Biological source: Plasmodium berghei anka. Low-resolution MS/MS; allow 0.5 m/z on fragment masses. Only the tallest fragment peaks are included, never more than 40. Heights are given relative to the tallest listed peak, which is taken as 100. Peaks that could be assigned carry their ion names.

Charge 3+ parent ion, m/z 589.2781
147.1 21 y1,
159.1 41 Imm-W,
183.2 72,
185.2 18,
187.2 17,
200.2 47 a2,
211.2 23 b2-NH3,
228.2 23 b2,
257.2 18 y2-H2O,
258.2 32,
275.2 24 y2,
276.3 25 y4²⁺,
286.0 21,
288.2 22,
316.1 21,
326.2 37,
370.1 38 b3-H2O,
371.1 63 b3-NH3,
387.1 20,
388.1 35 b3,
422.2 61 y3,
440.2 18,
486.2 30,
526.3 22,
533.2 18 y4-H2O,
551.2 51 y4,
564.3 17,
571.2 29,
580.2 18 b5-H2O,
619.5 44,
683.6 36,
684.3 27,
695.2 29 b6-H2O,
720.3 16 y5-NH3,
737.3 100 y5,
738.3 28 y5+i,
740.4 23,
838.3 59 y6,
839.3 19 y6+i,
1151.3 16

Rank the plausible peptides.
QVC[+57.0215]PLDNTTWEFQK
Confidence: confident

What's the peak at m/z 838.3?
m/z 838.3 represents y6, namely the last 6 residues (TWEFQK), charge 1+.

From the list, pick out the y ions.
y1, y2, y3, y4, y5 and y6.